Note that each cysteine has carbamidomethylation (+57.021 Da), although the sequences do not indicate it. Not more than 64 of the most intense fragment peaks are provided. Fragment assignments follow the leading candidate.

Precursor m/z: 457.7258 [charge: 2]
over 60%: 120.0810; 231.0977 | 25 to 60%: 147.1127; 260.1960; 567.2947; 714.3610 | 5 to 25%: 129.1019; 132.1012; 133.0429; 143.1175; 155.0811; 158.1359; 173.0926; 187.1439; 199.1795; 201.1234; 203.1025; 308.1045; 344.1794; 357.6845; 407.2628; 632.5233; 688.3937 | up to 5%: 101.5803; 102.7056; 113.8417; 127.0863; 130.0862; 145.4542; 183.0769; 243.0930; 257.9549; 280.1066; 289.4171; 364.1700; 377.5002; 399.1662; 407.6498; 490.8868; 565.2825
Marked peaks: 147.1127 -> y1 | 260.1960 -> y2 | 407.2628 -> y3 | 567.2947 -> y4 | 714.3610 -> y5 | 357.6845 -> y5(2+) | 129.1019 -> y1-H2O | 130.0862 -> y1-NH3 | 183.0769 -> b2-H2O | 173.0926 -> a2 | 308.1045 -> internal FC | 120.0810 -> imm F | 133.0429 -> imm C(cam)
Assignment: EAFCFLK (confidence 99%)
Modifications: only the fixed ones | Chemical formula: C43H63N9O11S | Theoretical neutral mass: 913.4368 Da | Explained intensity: 58% | Cleavages seen: 5 of 6 | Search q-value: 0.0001 | Protein match: Schlafen family member 11 (SLFN11, Q7Z7L1) | Taxon: Homo sapiens | Order not fixed by the main ion series: E1-A2

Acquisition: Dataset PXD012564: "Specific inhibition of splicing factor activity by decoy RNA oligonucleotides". Origin (species): Homo sapiens. The sample: strain: HEK293; material: nuclear extract; extract: biotinylated RNA oligonucleotide pull-down. Proteins were digested with trypsin. Data acquired on Q Exactive. Fragment m/z values are singly charged equivalents where a charge could be assigned, and as recorded otherwise.